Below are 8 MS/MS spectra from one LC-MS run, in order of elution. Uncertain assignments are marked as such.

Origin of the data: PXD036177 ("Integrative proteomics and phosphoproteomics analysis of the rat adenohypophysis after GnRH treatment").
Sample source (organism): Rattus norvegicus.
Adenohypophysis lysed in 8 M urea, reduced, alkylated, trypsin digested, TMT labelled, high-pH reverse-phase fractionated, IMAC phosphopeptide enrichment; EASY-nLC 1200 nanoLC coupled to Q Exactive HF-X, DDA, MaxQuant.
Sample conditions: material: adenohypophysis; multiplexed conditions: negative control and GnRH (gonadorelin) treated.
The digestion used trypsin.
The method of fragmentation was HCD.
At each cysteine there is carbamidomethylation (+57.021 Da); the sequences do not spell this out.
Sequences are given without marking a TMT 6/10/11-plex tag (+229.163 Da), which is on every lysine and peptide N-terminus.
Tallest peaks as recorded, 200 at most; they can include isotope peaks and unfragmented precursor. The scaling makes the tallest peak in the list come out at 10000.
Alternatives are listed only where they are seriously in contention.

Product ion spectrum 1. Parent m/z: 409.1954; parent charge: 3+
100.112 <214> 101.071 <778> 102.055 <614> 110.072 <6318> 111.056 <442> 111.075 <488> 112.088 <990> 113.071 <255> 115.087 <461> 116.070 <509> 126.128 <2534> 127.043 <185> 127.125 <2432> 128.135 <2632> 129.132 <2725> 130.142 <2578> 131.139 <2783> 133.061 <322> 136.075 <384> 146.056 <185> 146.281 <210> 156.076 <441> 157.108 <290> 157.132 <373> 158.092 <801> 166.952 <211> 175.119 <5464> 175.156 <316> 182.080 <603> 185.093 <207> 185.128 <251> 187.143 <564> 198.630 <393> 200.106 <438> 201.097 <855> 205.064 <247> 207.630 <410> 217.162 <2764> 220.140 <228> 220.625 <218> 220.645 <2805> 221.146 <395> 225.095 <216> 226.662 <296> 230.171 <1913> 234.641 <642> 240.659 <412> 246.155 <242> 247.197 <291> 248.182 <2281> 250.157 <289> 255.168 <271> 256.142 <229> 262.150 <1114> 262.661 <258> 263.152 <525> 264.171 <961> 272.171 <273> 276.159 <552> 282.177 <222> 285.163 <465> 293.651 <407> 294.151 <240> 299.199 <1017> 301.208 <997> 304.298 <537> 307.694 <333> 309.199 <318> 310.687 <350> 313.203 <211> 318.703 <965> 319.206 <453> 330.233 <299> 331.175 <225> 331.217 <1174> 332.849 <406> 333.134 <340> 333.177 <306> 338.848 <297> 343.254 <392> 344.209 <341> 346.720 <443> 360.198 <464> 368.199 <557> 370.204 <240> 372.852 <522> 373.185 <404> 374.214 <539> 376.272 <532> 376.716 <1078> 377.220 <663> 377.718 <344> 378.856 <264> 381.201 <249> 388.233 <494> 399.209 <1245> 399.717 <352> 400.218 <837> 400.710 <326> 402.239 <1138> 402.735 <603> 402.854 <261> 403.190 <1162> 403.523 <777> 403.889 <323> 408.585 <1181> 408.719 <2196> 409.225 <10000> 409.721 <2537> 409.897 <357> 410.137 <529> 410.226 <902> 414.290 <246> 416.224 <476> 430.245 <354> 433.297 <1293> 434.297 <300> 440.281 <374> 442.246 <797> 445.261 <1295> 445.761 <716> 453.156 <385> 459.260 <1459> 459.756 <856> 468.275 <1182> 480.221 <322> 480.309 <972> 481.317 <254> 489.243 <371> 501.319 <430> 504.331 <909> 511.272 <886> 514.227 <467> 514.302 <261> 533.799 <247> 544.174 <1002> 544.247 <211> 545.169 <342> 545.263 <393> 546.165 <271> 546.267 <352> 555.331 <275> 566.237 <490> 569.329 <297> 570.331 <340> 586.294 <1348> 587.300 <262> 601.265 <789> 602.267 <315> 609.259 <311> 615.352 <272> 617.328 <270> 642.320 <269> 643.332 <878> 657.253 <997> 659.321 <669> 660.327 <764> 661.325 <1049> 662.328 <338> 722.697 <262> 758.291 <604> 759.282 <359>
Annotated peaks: -
Match: no reliable match

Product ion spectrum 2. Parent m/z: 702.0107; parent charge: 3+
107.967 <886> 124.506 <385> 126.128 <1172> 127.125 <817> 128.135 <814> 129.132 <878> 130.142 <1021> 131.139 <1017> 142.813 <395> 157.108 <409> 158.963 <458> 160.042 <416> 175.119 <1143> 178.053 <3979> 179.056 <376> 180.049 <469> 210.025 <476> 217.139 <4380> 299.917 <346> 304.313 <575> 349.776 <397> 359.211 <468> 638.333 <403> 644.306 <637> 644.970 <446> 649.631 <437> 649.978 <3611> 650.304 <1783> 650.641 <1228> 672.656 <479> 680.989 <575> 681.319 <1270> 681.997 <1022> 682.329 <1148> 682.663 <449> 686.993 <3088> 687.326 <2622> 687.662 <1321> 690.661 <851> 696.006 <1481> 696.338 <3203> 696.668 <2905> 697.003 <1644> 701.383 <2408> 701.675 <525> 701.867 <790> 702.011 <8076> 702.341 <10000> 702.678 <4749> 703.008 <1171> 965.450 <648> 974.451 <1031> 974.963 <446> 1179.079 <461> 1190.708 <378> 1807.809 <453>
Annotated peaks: -
Match: no peptide assigned

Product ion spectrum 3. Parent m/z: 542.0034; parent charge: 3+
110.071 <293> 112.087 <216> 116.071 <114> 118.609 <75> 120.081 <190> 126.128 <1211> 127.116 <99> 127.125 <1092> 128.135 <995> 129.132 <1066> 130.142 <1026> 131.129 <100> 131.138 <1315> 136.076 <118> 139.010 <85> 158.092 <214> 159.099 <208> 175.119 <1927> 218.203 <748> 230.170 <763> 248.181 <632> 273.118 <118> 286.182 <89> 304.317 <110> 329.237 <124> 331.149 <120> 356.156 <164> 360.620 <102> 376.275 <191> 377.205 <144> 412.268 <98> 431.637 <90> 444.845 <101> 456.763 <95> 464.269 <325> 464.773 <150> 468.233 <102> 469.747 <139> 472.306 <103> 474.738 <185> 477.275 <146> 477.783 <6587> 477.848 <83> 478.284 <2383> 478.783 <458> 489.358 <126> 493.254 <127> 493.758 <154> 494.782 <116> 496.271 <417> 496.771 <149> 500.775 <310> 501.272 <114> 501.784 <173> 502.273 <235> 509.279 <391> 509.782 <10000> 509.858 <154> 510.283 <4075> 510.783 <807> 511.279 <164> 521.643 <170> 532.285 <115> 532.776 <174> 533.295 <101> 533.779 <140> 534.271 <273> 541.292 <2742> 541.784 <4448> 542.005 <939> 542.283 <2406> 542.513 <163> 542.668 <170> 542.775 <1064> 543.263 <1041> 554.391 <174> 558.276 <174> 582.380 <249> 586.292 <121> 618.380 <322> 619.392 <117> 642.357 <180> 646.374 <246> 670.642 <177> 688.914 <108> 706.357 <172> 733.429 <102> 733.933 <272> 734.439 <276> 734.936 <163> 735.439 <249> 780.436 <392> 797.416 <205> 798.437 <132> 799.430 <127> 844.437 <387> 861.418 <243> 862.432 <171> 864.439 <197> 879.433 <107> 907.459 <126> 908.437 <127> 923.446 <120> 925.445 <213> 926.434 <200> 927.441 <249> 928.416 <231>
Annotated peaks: -
Match: not identified

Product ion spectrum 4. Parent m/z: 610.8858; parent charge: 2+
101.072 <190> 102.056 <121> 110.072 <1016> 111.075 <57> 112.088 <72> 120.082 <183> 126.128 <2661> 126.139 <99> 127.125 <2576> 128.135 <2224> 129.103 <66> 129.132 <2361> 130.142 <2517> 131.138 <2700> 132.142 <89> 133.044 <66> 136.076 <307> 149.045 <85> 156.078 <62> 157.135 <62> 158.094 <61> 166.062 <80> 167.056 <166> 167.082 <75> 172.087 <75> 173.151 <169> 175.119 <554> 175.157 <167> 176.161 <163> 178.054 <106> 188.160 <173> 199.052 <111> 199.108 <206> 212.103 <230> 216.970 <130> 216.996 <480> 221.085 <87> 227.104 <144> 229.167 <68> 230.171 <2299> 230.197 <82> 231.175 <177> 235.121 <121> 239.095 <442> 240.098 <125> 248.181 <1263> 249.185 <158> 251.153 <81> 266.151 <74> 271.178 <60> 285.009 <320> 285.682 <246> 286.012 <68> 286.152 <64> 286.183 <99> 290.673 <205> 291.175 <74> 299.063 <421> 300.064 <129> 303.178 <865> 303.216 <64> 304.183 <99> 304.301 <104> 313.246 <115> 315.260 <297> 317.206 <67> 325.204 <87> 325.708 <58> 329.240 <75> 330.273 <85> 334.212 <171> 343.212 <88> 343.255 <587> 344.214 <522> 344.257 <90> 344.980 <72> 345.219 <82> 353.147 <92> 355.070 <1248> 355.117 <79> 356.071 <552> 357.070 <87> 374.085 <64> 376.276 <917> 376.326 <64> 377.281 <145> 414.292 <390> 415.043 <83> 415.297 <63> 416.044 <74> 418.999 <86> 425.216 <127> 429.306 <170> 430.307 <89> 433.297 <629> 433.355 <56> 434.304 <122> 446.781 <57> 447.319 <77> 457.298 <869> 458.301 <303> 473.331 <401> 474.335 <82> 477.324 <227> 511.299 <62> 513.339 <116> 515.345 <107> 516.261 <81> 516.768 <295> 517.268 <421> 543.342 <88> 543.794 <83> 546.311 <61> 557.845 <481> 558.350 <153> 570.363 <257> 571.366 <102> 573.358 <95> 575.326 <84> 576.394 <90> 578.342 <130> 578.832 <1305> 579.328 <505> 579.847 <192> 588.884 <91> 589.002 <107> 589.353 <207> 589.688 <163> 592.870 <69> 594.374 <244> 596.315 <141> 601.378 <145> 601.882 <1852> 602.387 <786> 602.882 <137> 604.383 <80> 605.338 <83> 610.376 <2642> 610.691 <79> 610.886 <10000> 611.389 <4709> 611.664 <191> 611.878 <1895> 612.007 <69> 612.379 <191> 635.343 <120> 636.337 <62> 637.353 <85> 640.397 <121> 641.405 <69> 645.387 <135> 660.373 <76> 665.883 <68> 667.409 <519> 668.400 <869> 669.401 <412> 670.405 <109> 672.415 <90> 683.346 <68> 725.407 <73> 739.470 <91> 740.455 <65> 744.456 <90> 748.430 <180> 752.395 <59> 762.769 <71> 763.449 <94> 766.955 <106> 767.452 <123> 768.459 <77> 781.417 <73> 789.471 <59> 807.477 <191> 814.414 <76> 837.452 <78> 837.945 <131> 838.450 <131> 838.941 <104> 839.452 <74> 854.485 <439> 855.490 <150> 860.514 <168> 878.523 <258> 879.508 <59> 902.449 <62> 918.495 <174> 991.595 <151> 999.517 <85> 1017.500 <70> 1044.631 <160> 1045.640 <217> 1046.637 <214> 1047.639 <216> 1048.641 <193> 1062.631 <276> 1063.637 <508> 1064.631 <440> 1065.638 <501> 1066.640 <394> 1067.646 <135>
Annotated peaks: -
Match: unidentified

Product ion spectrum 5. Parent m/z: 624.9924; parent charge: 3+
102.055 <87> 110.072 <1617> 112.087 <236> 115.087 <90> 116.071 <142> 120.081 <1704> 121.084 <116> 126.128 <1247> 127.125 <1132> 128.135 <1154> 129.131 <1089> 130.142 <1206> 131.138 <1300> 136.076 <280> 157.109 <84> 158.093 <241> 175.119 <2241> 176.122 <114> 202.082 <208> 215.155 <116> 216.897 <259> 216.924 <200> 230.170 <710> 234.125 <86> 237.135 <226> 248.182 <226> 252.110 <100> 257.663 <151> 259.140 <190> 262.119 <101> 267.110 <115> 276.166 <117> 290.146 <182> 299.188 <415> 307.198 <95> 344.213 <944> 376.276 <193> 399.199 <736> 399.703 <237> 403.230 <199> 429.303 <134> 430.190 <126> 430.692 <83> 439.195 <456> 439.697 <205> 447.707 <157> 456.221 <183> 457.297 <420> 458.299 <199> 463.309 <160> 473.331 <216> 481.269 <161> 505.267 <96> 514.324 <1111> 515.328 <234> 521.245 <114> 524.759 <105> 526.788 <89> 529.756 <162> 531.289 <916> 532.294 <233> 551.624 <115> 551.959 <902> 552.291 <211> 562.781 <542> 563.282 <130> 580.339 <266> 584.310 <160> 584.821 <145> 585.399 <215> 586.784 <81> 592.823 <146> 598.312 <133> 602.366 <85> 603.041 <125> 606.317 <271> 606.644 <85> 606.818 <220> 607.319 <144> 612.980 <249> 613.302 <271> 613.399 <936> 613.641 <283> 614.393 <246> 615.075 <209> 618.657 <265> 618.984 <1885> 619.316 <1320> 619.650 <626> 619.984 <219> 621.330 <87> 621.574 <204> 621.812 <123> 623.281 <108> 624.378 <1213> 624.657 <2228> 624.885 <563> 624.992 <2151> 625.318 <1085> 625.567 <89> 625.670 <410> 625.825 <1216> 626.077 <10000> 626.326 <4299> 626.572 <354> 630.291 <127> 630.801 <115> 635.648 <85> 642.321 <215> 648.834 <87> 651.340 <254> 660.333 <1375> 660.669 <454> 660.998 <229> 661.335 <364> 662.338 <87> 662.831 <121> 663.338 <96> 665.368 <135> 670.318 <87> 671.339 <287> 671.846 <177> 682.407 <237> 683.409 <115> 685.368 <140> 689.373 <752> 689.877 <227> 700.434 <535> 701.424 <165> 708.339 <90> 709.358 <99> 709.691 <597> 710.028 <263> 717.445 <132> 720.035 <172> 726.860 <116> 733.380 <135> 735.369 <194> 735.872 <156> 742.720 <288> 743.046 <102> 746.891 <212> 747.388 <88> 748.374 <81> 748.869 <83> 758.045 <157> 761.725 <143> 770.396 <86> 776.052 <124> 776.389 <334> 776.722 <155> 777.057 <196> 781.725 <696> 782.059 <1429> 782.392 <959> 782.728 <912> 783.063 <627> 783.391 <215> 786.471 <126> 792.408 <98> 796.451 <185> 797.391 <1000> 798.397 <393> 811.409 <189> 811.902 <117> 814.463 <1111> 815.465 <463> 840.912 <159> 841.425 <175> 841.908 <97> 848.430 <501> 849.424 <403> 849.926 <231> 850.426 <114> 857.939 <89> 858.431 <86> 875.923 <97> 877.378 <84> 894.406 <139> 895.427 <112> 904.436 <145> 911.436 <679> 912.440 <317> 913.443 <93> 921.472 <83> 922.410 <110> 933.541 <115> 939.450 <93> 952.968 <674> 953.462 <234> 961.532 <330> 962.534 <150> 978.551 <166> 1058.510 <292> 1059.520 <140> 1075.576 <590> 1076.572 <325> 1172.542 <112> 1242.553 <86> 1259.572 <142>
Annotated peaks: -
Match: none found
Seems to contain ions of: NIGVSNFNHEQLDR, 3+, precursor 624.66. Ions: y1 (175.12) | y2 (290.15) | y3 (403.23) | b2 (457.30) | y4 (531.29) | y5 (660.33) | y6 (797.39) | b6 (814.46) | y7 (911.44) | b7 (961.53) | b8 (1075.58) | y9 (1172.54) | y10 (1259.57)

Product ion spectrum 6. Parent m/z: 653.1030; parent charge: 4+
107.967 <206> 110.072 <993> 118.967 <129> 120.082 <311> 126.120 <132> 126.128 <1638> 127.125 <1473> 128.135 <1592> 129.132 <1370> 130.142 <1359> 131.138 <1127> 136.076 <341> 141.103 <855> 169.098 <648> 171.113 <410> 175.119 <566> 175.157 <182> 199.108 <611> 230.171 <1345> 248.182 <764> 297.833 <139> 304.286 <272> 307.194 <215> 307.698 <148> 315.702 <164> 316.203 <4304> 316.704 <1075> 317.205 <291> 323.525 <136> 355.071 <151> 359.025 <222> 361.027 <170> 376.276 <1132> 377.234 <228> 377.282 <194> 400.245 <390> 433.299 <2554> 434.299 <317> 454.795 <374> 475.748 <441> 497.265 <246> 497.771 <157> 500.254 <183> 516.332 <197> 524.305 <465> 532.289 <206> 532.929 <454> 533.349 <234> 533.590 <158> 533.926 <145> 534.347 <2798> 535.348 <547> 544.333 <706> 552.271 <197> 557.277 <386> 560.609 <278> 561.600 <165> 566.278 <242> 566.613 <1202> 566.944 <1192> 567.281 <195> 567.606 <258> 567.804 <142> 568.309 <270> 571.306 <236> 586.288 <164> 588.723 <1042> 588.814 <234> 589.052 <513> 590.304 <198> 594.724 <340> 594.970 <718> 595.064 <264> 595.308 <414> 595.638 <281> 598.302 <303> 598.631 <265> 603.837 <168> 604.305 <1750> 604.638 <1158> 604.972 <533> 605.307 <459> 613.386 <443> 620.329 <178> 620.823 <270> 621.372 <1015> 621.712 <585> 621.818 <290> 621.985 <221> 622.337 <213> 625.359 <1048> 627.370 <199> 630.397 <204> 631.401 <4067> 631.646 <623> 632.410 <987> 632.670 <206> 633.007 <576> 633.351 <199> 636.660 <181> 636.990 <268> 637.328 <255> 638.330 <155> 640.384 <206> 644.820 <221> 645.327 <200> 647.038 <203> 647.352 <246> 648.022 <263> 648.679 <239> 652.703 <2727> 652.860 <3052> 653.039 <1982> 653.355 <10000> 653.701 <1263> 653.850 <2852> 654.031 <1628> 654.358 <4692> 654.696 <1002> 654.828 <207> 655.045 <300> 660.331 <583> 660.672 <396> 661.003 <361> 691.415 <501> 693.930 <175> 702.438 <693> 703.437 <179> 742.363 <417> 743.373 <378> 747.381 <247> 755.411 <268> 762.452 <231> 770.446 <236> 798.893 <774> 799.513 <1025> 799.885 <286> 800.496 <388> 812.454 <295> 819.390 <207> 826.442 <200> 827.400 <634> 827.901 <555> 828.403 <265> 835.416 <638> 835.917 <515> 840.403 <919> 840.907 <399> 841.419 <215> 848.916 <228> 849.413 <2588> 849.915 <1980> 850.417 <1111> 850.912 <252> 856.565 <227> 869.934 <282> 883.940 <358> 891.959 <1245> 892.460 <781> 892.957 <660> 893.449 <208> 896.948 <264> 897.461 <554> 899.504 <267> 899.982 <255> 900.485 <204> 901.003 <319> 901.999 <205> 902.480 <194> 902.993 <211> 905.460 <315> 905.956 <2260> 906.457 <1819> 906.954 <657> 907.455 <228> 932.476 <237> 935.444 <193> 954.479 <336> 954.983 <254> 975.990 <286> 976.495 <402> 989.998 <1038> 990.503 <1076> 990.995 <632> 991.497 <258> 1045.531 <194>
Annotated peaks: -
Match: no reliable match

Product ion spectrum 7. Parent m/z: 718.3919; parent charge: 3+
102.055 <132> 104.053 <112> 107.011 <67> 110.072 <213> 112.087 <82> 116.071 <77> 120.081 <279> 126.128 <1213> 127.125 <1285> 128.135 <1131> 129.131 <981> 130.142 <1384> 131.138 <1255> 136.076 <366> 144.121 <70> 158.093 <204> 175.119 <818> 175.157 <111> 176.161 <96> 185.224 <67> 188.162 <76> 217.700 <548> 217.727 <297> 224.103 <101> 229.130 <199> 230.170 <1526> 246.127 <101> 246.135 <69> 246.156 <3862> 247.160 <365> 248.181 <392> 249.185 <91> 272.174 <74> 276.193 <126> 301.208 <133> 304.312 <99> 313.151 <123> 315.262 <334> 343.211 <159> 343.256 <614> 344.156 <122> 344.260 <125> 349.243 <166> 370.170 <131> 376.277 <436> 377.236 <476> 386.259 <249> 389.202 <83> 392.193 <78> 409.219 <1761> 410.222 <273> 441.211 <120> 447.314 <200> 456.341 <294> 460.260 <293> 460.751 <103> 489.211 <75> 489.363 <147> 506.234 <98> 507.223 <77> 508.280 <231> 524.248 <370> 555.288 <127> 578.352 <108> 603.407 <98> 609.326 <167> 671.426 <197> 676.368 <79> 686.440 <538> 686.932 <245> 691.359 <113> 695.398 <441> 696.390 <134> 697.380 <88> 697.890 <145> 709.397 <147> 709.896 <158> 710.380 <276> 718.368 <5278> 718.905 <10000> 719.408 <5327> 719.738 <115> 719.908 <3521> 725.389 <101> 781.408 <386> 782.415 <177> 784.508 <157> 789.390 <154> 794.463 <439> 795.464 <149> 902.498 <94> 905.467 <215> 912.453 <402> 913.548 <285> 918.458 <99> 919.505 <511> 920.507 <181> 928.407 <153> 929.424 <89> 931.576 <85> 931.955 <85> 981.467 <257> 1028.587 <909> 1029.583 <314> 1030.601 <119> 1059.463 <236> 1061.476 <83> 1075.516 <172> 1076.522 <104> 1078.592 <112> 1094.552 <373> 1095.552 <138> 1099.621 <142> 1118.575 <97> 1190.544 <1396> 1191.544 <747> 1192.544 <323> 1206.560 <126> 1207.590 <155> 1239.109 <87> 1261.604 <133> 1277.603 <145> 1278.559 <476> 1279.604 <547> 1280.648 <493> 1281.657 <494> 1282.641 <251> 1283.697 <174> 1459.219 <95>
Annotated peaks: y1 (175.12) | y2 (272.17) | y3 (343.21) | y5 (555.29) | y7 (725.39) | y9 (919.51) | y9^2+ (460.26) | y12 (1118.58) | b2 (386.26) | b5 (695.40) | b6 (794.46) | y1-NH3 (158.09) | y4-NH3 (441.21) | immonium R-NH3 (112.09) | tag ion (230.17) | reporter ion (126.13) | reporter ion (127.13) | reporter ion (128.14) | reporter ion (129.13) | reporter ion (130.14) | reporter ion (131.14) | b6 13C (795.46) | y9 13C (920.51)
Match: GVPPDVPSGAGAPPGLPDAPR, probability 60%; or other, probability 40%

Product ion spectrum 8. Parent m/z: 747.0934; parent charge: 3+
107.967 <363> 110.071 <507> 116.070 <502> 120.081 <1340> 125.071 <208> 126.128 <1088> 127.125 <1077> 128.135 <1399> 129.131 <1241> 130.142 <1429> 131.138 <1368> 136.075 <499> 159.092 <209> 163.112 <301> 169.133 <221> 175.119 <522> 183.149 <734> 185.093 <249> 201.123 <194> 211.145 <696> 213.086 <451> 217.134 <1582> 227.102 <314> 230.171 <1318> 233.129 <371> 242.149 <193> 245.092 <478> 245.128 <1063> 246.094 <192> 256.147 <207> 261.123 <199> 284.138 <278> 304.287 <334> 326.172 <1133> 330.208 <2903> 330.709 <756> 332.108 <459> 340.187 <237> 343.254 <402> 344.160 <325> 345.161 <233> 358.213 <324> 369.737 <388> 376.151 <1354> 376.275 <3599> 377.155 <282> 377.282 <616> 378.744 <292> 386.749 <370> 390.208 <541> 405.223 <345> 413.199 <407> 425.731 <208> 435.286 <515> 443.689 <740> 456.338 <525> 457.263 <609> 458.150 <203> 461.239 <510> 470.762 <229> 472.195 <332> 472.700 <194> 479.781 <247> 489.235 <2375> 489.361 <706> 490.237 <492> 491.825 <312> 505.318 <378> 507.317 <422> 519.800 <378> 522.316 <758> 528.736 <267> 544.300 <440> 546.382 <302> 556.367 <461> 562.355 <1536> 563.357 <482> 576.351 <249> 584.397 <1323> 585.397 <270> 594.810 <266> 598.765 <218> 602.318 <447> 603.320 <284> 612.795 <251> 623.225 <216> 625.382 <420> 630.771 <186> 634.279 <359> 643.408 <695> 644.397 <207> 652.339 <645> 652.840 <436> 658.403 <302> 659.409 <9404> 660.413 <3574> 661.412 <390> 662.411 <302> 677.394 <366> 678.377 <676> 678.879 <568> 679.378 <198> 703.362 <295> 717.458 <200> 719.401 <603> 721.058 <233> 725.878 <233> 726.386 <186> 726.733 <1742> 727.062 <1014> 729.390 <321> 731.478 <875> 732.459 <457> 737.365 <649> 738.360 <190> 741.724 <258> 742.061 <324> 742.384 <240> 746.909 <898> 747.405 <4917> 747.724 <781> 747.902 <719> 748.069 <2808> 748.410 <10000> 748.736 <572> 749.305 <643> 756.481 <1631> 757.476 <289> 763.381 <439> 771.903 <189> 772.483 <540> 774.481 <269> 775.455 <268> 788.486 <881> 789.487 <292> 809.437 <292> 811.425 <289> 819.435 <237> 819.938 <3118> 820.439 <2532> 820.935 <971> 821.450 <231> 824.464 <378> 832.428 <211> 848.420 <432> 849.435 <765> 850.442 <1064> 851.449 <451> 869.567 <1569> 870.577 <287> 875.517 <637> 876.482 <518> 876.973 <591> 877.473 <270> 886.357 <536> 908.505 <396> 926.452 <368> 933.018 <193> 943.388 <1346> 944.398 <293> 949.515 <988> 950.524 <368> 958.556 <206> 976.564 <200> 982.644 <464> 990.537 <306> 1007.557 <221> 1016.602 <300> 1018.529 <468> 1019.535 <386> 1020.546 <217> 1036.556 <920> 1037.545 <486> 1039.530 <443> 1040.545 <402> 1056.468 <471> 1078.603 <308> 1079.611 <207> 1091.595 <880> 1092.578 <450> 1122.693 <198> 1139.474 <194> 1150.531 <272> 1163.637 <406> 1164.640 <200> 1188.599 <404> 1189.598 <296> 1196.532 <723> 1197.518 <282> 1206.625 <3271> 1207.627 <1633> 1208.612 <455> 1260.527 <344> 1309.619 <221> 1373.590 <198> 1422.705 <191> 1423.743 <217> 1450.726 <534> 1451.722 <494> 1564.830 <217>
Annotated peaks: -
Match: no confident match
Seems to contain ions of: NIVSLLLGM(ox)LGHDEDNTR, 3+, precursor 748.07. Ions: y1 (175.12) | y3 (390.21) | b3 (556.37) | y5 (634.28) | y6 (749.31) | b5 (756.48) | b6 (869.57) | y8 (943.39) | b7 (982.64) | y9 (1056.47) | y11 (1260.53)